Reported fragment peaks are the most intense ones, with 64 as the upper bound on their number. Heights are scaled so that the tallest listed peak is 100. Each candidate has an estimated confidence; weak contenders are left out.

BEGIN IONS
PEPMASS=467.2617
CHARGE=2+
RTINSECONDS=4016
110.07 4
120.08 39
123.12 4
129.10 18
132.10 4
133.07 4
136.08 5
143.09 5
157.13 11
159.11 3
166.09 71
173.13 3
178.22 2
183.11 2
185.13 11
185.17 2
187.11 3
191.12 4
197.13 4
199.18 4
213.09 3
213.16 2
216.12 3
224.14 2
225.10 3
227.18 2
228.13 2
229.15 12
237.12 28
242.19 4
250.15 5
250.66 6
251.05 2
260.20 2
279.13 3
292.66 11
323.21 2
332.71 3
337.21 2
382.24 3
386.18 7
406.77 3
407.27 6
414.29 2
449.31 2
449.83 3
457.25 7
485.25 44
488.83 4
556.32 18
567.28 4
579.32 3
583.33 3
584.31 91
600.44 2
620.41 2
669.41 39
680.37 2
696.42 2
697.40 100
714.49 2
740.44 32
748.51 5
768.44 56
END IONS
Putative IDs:
  RDNVVLAF (99%)
Formula: C42H68N12O12
Calculated monoisotopic mass: 932.5080 Da
Precursor error: +0.9 ppm
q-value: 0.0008
Protein: Probable ATP-dependent RNA helicase DDX60-like (DDX60L, Q5H9U9)
Location: 1675-1682
Precursor neutral mass: 932.509 Da
Annotation:
- y_1+, 166.09
- y_2+, 237.12
- b_3+, 386.18
- b_4+, 485.25
- b_5+, 584.31
- b_5++, 292.66
- b_6+, 697.40
- b_7+, 768.44
- b_5-NH3+, 567.28
- b_6-NH3+, 680.37
- a_4+, 457.25
- a_5+, 556.32
- a_6+, 669.41
- a_7+, 740.44
- LA-CO internal, 157.13
- LA internal, 185.13
- VL-CO internal, 185.17
- VL internal, 213.16
- immonium F, 120.08

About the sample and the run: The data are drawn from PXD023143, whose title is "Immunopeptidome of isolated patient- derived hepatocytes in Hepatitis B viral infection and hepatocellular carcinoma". In terms of species, the sample is from Homo sapiens. Experimental condition: extract: HLA-I bound peptides (immunoprecipitation). Digestion enzyme: none used. These are HCD spectra acquired on Orbitrap Fusion Lumos.